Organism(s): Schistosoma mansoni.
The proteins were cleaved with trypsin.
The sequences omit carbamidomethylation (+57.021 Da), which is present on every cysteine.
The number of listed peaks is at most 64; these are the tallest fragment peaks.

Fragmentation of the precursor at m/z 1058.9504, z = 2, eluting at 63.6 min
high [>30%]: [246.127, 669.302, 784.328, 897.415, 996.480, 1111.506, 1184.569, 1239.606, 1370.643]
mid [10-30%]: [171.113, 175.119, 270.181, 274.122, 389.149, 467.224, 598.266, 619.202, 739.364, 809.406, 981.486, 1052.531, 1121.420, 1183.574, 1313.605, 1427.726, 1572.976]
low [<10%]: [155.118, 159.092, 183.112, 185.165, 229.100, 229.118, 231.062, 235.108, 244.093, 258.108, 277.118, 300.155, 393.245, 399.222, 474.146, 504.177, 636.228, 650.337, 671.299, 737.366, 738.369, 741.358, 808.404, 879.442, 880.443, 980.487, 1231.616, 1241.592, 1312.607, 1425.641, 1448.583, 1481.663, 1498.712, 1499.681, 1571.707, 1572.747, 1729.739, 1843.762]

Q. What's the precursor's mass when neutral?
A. By the relation M = (m/z − 1.00728) × 2, M is 2115.886 Da.

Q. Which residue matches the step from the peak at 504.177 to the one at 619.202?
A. A residue mass of 115.027, that of aspartate (D), matches the observed gap of 115.025.

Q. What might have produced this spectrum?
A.
#1 CLDDDQMKDVIDAMYER (99%)

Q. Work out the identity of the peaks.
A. 175.119 y1; 229.118 int. LD; 231.062 int. DD; 244.093 int. DQ; 246.127 a2; 274.122 b2; 300.155 int. IDA; 389.149 b3; 399.222 int. VIDA; 467.224 y3; 474.146 int. DDDQ; 504.177 b4; 598.266 y4; 619.202 b5; 669.302 y5; 784.328 y6; 897.415 y7; 996.480 y8; 1111.506 y9; 1121.420 b9; 1239.606 y10; 1370.643 y11; 1481.663 y12-NH3; 1498.712 y12

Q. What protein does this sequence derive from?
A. cAMP-dependent protein kinase type II regulatory subunit (G4LV34), residues 122 to 138.

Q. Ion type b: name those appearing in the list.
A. b2, b3, b4, b5 and b9.